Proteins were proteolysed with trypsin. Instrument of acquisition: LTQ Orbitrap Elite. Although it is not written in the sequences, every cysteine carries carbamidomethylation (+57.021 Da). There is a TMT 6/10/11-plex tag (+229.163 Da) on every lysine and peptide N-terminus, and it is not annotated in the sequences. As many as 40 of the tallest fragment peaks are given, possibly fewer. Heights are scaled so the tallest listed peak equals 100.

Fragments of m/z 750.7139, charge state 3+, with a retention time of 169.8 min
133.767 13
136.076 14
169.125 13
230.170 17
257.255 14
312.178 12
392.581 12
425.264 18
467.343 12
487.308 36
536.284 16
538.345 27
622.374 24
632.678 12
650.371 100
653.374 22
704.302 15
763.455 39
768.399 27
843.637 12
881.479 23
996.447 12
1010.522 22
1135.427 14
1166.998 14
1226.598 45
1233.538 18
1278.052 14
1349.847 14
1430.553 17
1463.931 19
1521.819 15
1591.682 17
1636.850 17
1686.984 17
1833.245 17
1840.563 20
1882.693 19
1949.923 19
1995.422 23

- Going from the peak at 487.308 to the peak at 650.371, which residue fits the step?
  The gap is 163.063, which matches tyrosine (Y), residue mass 163.063.

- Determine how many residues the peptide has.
  Number of residues: 17.

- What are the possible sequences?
  SLGYLTCSEELDDILHR [99%]

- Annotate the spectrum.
  y2+	312.178
y3+	425.264
y4+	538.345
y5+	653.374
y6+	768.399
y7+	881.479
y8+	1010.522
y10+	1226.598
b3+	487.308
b4+	650.371
b5+	763.455
a4+	622.374
Y immonium	136.076
cleaved tag	230.170

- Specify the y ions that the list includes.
  y2, y3, y4, y5, y6, y7, y8 and y10.

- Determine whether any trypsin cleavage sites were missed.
  None.

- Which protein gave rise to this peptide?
  Calmodulin (MGAL_10B081745, A0A8B6DEW6), residues 42 to 58.

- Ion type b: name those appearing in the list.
  b3, b4 and b5.